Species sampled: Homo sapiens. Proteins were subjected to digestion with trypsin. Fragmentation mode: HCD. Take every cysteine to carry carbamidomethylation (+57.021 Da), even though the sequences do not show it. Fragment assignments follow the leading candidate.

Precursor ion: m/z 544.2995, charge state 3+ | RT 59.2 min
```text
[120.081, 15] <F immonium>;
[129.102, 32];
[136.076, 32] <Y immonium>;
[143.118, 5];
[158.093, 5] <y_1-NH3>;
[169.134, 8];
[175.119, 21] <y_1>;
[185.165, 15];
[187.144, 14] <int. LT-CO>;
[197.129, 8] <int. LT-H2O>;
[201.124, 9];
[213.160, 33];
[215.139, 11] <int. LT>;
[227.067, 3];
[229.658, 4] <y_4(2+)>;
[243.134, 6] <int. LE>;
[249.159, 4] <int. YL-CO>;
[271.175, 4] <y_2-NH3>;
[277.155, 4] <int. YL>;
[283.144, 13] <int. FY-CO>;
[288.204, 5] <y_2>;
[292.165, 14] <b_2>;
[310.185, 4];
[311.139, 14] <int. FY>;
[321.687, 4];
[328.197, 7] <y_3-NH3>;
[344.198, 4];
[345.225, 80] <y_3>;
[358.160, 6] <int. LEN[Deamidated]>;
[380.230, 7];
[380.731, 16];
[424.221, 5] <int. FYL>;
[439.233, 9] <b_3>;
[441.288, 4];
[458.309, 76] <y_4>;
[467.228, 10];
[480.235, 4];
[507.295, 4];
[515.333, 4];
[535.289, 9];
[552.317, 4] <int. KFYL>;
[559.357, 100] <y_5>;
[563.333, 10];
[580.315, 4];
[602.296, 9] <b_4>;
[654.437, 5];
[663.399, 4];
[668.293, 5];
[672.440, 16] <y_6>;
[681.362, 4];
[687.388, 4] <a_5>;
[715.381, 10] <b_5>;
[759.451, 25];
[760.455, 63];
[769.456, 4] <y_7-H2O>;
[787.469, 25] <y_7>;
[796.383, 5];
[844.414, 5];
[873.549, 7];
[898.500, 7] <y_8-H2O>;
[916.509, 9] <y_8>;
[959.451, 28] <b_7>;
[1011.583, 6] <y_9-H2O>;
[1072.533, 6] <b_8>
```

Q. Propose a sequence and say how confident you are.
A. YKFYLEN[Deamidated]LTLGIR, probability 0.98

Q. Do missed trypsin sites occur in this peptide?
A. The chain stayed uncut after K2, which makes 1.